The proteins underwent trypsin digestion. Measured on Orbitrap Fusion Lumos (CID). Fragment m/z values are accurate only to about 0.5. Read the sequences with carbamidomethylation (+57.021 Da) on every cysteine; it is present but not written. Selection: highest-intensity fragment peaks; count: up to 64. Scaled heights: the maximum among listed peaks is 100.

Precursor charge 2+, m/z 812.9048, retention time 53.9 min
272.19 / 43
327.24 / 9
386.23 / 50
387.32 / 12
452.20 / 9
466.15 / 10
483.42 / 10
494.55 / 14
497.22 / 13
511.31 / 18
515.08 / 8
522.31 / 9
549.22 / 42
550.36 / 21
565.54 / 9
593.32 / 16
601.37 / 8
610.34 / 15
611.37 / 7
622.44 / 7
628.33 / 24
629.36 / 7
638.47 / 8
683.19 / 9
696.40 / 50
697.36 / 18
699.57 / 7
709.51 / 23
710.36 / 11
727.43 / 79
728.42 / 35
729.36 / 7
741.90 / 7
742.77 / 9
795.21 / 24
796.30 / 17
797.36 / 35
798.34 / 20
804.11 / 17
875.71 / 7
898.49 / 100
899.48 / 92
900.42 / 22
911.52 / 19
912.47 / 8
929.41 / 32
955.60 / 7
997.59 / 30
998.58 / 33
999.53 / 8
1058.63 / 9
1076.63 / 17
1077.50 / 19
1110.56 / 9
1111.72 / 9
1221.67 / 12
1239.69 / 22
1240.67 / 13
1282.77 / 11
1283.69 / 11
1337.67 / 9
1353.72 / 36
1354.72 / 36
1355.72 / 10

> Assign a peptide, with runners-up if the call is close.
AAAEGDLVTTFYNPR
Reliability: 99%

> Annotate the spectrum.
272.19 y2
386.23 y3
387.32 y3+i
497.22 b6-H2O
549.22 y4
550.36 y4+i
610.34 b7-H2O
611.37 b7-H2O+i
628.33 b7
629.36 b7+i
696.40 y5
697.36 y5+i
727.43 b8
728.42 b8+i
741.90 y13²⁺
797.36 y6
798.34 y6+i
804.11 precursor-H2O²⁺
898.49 y7
911.52 b10-H2O
912.47 b10-H2O+i
929.41 b10
997.59 y8
1058.63 b11-H2O
1076.63 b11
1110.56 y9
1221.67 b12-H2O
1239.69 b12
1240.67 b12+i
1282.77 y11
1283.69 y11+i
1353.72 b13
1354.72 b13+i